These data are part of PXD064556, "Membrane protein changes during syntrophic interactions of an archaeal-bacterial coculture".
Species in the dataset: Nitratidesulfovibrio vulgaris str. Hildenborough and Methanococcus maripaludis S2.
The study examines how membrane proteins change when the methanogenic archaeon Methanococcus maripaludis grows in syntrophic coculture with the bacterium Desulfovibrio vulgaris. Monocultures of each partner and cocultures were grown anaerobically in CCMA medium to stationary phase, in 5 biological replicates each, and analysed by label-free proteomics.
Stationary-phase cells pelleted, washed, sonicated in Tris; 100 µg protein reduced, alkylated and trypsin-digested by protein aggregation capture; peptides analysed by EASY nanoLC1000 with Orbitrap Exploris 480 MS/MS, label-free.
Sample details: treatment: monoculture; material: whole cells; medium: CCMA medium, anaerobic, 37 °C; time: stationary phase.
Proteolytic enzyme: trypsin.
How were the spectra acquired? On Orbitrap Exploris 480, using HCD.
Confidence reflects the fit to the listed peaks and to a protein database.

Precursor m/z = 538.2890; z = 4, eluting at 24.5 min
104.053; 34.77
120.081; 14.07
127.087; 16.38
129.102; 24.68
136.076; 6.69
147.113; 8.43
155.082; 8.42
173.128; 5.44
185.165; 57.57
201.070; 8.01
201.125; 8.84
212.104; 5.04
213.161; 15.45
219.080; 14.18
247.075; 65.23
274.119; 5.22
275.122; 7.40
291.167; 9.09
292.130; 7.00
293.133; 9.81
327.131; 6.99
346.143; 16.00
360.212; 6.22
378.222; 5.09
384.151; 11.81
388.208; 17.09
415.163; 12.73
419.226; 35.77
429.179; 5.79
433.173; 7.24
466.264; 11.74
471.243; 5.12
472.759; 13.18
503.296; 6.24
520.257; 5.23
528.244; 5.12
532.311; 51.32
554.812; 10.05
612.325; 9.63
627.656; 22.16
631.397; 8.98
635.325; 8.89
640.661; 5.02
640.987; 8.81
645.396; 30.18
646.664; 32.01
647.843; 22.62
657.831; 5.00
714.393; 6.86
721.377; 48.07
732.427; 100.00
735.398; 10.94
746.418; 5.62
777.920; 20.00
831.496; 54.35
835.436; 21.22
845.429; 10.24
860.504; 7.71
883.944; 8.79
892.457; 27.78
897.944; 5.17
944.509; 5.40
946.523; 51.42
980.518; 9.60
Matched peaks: y1 147.113, y4 503.296, y5 631.397, y6 746.418, y8 980.518, y9^2 554.812, y10^2 612.325, y11^2 647.843, y12^2 721.377, y13^2 777.920, y14^2 835.436, y15^2 892.457, y16^3 627.656, y17^3 646.664, b2 213.161, y1-18 129.102, y15-17^2 883.944, a2 185.165, int. PND 327.131, int. GPND 384.151, imm(F) 120.081
Sequences that fit:
  LVGPNDLFADKSFDKAREK | 0.99
Modified residues: none; Monoisotopic mass: 2149.1168 Da; Error: +4.7 ppm; Matched intensity: 35%; Cleavages seen: 14 of 18; Source protein: Fructose-1,6-bisphosphate aldolase/phosphatase (fbp, Q6M0F4); Species: Methanococcus maripaludis; Measured neutral mass: 2149.127 Da
Further peaks fit a co-eluting peptide: MDVSIIGASGK (2+), giving b2 247.075, y3 291.167, b3 346.143, y5 419.226, b4 433.173, y6 532.311, y7 645.396, y8 732.427, y9 831.496, y10 946.523